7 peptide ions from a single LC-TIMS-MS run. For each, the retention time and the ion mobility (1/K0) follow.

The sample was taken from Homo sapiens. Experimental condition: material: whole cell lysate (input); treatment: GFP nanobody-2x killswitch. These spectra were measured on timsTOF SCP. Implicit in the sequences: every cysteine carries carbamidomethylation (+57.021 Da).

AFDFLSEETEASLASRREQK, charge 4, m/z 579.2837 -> 1/K0 0.816, RT 38.4 min
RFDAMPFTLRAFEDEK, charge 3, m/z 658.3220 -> 1/K0 0.958, RT 44.5 min
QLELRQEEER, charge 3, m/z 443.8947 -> 1/K0 0.753, RT 16.0 min
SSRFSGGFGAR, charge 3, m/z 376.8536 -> 1/K0 0.716, RT 16.9 min
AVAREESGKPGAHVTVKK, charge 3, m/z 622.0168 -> 1/K0 0.905, RT 11.0 min
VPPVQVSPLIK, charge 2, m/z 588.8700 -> 1/K0 0.923, RT 37.5 min
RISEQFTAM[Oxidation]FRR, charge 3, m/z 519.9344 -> 1/K0 0.818, RT 24.8 min